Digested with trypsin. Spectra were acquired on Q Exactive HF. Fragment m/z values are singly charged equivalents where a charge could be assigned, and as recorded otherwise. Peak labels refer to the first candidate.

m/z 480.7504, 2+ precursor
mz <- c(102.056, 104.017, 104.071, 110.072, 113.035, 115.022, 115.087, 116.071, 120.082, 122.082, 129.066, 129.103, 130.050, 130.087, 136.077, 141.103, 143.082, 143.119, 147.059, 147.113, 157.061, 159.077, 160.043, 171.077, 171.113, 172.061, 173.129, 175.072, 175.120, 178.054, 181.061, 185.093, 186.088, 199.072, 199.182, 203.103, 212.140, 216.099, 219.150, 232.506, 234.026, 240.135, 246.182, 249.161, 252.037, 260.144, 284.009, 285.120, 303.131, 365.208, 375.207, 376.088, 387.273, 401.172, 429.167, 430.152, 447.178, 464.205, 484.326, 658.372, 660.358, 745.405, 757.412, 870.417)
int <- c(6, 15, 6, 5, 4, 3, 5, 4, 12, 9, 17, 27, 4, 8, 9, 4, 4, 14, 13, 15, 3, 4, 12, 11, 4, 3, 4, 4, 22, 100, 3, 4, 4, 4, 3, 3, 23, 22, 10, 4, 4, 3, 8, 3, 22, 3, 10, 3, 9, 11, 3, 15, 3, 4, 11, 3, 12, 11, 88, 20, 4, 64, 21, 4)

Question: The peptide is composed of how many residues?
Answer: It has 8 residues.

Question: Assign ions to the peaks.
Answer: 175.120 is y1, 387.273 is y3, 484.326 is y4, 658.372 is y5, 745.405 is y6, 216.099 is b2, 303.131 is b3, 199.072 is b2-NH3, 285.120 is b3-H2O

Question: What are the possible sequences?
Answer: TNSC(pam)PIVR (prob. 0.90)

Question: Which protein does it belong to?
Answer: F-box only protein 11 (Fbxo11, Q7TPD1), residues 581 to 588.

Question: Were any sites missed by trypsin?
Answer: Missed cleavages: none.